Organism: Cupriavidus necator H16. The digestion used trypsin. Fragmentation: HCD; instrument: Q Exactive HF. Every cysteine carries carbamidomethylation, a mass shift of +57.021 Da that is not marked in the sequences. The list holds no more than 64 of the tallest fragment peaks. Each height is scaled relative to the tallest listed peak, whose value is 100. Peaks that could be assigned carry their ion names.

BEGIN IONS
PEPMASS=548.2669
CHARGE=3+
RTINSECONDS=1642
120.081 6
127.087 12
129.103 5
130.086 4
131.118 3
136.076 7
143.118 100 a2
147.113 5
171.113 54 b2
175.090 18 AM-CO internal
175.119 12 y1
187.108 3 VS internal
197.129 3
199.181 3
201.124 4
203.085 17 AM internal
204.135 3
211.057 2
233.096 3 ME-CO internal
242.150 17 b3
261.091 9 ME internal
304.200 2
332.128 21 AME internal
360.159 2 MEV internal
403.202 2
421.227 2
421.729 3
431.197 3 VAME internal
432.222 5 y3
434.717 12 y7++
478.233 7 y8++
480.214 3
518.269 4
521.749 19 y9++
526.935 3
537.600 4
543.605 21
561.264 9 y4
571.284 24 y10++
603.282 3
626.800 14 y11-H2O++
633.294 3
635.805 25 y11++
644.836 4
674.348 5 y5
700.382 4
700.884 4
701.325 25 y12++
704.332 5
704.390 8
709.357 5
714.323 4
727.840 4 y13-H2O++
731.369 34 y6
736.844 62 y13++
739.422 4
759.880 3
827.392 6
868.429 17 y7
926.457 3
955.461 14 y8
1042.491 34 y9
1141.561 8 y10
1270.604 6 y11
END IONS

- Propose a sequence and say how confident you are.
  AVAMEVSSHGLEQER, high, 99%

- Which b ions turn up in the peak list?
  b2 and b3.